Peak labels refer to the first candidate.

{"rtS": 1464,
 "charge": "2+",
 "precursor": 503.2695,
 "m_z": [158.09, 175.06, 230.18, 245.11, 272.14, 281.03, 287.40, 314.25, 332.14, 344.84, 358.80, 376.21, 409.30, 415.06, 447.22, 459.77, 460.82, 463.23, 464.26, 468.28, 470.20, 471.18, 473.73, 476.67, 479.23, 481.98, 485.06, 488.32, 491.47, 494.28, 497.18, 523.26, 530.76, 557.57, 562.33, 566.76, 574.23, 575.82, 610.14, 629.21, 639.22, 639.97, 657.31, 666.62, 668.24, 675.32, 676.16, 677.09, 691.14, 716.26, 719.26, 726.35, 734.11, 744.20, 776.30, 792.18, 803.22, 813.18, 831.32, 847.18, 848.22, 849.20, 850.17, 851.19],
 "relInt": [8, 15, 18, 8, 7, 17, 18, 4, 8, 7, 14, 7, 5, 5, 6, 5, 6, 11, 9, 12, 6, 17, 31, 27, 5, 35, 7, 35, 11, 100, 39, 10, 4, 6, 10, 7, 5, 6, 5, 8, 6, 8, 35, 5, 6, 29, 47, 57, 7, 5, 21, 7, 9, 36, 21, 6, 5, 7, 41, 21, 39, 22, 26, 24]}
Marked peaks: y(1) at 175.06, y(6) at 719.26, b(3) at 471.18, b(4) at 657.31, b(5) at 744.20, b(6) at 831.32, y(1)-NH3 at 158.09, y(2)-NH3 at 245.11, y(3)-NH3 at 332.14, b(4)-H2O at 639.22, b(5)-H2O at 726.35, precursor-H2O^2 at 494.28
Top hit: (tmt)-GPSWSSR [high]
Modifications: a TMT 6/10/11-plex tag on the N-terminus
Mass error: +0.2 ppm
Matched intensity: 29%
Bond coverage: 5 of 6
Source protein: MAP/microtubule affinity-regulating kinase 4 (Mark4, Q8CIP4)
Residues: 30-36
Taxon: Mus musculus
Measured neutral mass: 1004.524 Da

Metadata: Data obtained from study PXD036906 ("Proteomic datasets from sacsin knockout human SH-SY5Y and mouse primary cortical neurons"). Sample: Mus musculus. Protein cleavage by trypsin. Fragmentation was done with CID. The fragment scans are low resolution (about ±0.5 m/z).